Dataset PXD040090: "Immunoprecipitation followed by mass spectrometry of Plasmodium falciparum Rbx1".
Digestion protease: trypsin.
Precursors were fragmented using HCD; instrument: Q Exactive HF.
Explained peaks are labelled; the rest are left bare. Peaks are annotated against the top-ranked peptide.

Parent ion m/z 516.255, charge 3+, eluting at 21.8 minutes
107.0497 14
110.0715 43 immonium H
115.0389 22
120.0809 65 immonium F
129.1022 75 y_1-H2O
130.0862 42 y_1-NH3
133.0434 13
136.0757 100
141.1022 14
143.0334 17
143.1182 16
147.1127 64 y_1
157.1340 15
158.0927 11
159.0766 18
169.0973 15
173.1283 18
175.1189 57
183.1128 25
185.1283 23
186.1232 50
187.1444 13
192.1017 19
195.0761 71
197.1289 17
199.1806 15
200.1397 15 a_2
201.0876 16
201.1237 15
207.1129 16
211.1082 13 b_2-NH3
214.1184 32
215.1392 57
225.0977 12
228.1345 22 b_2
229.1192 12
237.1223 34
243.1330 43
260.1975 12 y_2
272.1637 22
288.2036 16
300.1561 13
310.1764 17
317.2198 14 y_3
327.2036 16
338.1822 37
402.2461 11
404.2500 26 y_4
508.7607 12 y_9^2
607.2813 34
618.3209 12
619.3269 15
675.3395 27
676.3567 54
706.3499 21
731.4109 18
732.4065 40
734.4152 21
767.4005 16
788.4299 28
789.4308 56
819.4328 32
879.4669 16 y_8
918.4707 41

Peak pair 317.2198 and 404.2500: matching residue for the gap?
The observed gap, 87.0302, agrees with the residue mass of serine (S), 87.0320.

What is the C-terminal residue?
It is lysine (K).

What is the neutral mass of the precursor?
Evaluating 3 × (m/z − 1.00728) gives 1545.743 Da.

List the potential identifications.
LNTDSHDNFVSGLK (99%)

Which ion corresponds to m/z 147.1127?
m/z 147.1127 = y_1; the last residue (K), charge 1+.

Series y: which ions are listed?
y1, y2, y3, y4, y8 and y9.